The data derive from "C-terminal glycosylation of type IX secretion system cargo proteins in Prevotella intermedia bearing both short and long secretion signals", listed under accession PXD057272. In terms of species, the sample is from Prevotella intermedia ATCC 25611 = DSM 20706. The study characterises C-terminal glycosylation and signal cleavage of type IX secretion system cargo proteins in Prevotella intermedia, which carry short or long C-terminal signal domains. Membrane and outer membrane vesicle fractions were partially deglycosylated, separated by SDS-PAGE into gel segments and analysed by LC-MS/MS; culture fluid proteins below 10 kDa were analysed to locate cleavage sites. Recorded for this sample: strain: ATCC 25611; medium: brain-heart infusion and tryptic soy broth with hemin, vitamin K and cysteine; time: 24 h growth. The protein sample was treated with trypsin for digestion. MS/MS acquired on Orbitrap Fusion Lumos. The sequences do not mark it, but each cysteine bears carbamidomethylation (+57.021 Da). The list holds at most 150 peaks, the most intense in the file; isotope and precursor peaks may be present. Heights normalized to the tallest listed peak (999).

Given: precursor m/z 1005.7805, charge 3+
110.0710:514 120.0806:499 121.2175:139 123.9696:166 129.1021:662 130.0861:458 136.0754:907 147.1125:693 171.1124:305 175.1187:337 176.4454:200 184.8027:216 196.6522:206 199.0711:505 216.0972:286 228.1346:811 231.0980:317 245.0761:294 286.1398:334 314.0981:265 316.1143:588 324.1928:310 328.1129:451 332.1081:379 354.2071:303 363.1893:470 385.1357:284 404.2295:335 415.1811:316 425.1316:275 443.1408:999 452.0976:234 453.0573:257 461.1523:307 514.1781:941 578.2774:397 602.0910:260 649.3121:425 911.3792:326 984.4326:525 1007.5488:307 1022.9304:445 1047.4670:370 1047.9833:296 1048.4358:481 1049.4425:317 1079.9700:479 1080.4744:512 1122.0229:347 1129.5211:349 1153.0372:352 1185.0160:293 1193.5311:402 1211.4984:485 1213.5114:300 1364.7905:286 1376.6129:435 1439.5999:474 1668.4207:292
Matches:
1. ESEDAVQVIGSFNAEDIYHDM[Oxidation]ATNTDK (high, 90%)
Modifications: oxidation on M21
Elemental formula: C126H191N33O51S
Calculated mass: 3014.3087 Da
Precursor error: +3.6 ppm
Explained intensity: 64%
Backbone bonds with an ion: 11 of 26
Neutral mass: 3014.320 Da
Order taken from the database: E1-D4, A5-I9, G10-N13, A14-E15, D16-I17, D20-M21, T23-N24, T25-D26
Peak annotations:
- 110.07: imm. H
- 120.08: imm. F
- 129.10: y(1)-H2O
- 130.09: y(1)-NH3
- 136.08: imm. Y
- 147.11: y(1)
- 171.11: int AV
- 199.07: b(2)-H2O
- 216.10: int TN
- 228.13: int VQ
- 245.08: int ED
- 286.14: int DAV
- 314.10: int SED-H2O
- 316.11: int EDA
- 328.11: b(3)-H2O
- 332.11: int SED
- 363.19: y(3)
- 415.18: int EDAV
- 443.14: b(4)-H2O
- 461.15: b(4)
- 514.18: b(5)-H2O
- 578.28: y(5)
- 649.31: y(6)
- 911.38: y(8)
- 984.43: y(9)-CH4SO
- 1022.93: y(18)^2+
- 1048.44: y(9)
- 1049.44: y(9) isotope
- 1211.50: y(10)
- 1376.61: b(13)
- 1439.60: y(12)